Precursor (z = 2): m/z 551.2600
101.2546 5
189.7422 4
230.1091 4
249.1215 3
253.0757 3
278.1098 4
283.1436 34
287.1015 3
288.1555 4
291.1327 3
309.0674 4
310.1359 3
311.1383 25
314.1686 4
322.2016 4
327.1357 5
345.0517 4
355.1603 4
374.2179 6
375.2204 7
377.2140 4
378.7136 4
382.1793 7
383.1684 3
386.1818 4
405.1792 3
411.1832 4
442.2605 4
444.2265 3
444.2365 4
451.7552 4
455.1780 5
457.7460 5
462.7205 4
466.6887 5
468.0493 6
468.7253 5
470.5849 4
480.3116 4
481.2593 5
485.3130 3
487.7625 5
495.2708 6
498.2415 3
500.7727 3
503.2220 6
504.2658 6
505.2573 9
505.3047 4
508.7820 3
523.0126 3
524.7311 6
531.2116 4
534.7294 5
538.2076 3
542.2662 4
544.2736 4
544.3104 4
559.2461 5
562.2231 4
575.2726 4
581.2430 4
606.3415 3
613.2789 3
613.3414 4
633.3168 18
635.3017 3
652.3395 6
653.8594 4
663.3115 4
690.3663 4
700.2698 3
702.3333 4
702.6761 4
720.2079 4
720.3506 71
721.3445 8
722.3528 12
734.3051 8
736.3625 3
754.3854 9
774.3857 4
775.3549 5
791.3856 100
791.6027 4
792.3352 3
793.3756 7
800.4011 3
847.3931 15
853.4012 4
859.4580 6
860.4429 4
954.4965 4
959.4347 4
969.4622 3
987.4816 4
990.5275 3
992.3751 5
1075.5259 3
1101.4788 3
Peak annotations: 791.3856 y7; 720.3506 y6; 283.1436 a2; 311.1383 b2; 633.3168 y5; 505.2573 y4; 382.1793 b3; 374.2179 y3; 468.7253 y8-18^2; 702.3333 y6-18
Likeliest peptide: FYASQMAQR (prob. 0.98)
Mods: none | Formula: C48H72N14O14S | Theoretical neutral mass: 1100.5073 Da | Intensity explained: 41% | Cleavages seen: 5 of 8 | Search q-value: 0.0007 | Source protein: Insulin-like growth factor 2 mRNA-binding protein 1 (IGF2BP1, Q9NZI8) | Protein positions: 543-551 | Measured neutral mass: 1100.505 Da

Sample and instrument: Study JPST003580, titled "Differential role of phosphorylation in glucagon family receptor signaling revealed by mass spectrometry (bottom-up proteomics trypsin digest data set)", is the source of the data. This one is from Homo sapiens. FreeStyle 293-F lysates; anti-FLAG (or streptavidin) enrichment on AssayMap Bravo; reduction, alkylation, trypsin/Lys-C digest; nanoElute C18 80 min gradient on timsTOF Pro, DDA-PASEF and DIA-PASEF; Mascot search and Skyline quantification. Sample details: strain: FreeStyle 293-F; material: cells; treatment: biotinylated GCGR antagonist; dose: 1 µM; time: 10 min. For digestion, trypsin was used.